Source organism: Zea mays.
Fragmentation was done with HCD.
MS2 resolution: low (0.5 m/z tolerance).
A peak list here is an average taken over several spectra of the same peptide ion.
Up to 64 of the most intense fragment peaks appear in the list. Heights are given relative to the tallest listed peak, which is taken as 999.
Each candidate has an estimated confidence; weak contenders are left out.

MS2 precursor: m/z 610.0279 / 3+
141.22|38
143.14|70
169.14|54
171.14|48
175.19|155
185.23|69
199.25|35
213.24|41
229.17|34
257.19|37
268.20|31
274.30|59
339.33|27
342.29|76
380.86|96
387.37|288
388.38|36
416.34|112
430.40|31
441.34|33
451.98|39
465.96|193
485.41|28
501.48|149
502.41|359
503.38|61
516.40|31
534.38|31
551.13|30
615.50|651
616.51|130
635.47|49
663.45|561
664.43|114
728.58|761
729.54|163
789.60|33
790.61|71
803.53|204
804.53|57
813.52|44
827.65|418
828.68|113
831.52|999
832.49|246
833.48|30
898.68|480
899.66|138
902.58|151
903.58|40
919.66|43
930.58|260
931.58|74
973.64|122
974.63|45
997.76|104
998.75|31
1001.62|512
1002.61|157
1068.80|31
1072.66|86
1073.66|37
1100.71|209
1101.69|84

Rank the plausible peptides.
RYLTEPAVAVILDLVR
Estimated confidence: confident, 99%

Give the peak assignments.
m/z 175.19: y1
m/z 274.30: y2
m/z 387.37: y3
m/z 502.41: y4
m/z 615.50: y5
m/z 728.58: y6
m/z 827.65: y7
m/z 898.68: y8
m/z 997.76: y9
m/z 1068.80: y10
m/z 534.38: b4
m/z 663.45: b5
m/z 380.86: b6^2+
m/z 831.52: b7
m/z 930.58: b8
m/z 465.96: b8^2+
m/z 1001.62: b9
m/z 501.48: b9^2+
m/z 1100.71: b10
m/z 551.13: b10^2+
m/z 485.41: y4-NH3
m/z 516.40: b4-H2O
m/z 813.52: b7-H2O
m/z 635.47: a5
m/z 803.53: a7
m/z 416.34: b3-NH3 or b7^2+
m/z 388.38: y3 isotope
m/z 503.38: y4 isotope
m/z 616.51: y5 isotope
m/z 664.43: b5 isotope
m/z 729.54: y6 isotope
m/z 828.68: y7 isotope
m/z 832.49: b7 isotope
m/z 899.66: y8 isotope
m/z 931.58: b8 isotope
m/z 998.75: y9 isotope
m/z 1002.61: b9 isotope
m/z 1101.69: b10 isotope

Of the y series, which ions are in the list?
y1, y2, y3, y4, y5, y6, y7, y8, y9 and y10.

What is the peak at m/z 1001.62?
m/z 1001.62 corresponds to b9, i.e. the first 9 residues (RYLTEPAVA), charge 1+.

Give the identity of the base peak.
Assignment for m/z 831.52: b7, i.e. the first 7 residues (RYLTEPA), charge 1+.

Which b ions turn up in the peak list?
b4, b5, b6, b7, b8, b9 and b10.